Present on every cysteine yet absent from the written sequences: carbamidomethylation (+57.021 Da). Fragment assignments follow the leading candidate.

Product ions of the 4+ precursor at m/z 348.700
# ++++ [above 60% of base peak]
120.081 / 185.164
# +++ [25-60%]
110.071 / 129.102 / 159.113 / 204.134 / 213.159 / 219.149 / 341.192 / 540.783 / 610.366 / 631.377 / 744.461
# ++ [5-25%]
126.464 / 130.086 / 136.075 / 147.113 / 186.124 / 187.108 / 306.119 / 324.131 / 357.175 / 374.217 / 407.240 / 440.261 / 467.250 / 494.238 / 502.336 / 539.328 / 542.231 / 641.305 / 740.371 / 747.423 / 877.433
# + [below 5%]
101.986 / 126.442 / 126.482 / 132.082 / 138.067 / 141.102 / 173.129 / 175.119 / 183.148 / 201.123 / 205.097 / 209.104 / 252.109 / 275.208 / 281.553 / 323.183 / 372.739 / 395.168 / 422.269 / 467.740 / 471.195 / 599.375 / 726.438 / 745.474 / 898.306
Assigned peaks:
y1 +K 147.113
y2 +G 204.134
y3 +H 341.192
y4 +V 440.261
y5 +V 539.328
y6 +A 610.366
y7 +H 747.423
y7 2+ 374.217
y9 2+ +GE 467.250
y10 2+ +F 540.783
b2 +VI 213.159
y1-H2O 129.102
y1-NH3 130.086
y2-H2O 186.124
y2-NH3 187.108
y3-H2O 323.183
a2 185.164
internal-FG 205.097
internal-HA 209.104
internal-GEH-H2O 306.119
internal-GEH 324.131
internal-GEHA 395.168
internal-HAVV 407.240
internal-FGEH 471.195
imm. H 110.071
imm. F 120.081
What it could be: {"VIVFGEHAVVHGK": "99%"}
Formula: C65H102N18O16; Calculated mass: 1390.7721 Da; Bond coverage: 10 of 12; Protein: Mevalonate kinase (SMACR_03091, A0A8S8ZBY9); Protein positions: 89-101; Precursor neutral mass: 1390.771 Da; Residues the ladder does not order: V1-I2, G5-E6

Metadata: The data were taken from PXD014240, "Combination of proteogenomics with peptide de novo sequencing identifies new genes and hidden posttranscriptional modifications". The sample comes from Sordaria macrospora. Peptides were produced with trypsin as the protease.